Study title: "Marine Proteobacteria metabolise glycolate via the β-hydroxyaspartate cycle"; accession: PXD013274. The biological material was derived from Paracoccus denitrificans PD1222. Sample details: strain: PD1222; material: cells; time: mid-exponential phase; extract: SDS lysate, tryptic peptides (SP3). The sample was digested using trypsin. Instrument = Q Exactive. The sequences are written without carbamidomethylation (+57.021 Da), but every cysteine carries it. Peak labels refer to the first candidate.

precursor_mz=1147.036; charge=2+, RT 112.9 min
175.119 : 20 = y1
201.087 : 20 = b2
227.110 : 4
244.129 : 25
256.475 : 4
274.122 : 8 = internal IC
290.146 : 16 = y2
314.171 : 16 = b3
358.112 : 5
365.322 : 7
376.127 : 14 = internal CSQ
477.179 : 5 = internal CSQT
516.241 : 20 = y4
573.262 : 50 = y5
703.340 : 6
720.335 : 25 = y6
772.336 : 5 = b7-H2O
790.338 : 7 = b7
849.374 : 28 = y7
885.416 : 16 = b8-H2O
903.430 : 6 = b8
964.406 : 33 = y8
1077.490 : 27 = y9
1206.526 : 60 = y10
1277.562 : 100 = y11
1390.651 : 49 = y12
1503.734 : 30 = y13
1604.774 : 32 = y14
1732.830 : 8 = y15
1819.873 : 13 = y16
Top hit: AEICSQTLLAELDEFGPEDR
Assignment confidence: firm
Also possible: none
Chemical formula: C97H153N25O37S
Theoretical neutral mass: 2292.0580 Da
Bonds covered: 17 of 19
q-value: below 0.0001
From protein: Phosphonate metabolism protein PhnM (Pden_4421, A1BAE1)
Position in protein: 143-162